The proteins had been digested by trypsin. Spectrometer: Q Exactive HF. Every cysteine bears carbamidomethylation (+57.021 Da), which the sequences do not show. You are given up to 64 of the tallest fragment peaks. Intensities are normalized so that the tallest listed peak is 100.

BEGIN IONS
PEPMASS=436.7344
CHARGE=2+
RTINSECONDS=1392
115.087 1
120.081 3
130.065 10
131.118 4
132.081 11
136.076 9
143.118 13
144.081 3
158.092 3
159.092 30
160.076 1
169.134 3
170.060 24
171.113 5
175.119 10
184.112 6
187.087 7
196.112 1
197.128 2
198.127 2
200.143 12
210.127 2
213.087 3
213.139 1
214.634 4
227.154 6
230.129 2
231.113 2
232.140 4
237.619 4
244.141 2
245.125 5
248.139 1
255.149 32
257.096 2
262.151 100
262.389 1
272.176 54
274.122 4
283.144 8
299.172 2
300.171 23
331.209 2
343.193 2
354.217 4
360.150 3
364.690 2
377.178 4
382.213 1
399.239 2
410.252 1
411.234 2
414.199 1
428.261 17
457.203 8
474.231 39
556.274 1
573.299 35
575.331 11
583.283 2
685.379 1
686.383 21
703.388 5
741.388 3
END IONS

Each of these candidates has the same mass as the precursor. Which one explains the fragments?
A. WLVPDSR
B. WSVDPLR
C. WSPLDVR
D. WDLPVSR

Candidate A: WLVPDSR. The counts of b and y ions that match are 9 for A, 3 for B, 3 for C and 3 for D.

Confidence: 99%
What each peak is:
mz,ion
175.119,y1
262.151,y2
377.178,y3
474.231,y4
237.619,y4²⁺
573.299,y5
686.383,y6
300.171,b2
399.239,b3
158.092,y1-NH3
244.141,y2-H2O
245.125,y2-NH3
360.150,y3-NH3
457.203,y4-NH3
556.274,y5-NH3
272.176,a2
169.134,int(VP-CO)
197.128,int(VP)
213.087,int(PD)
159.092,W immonium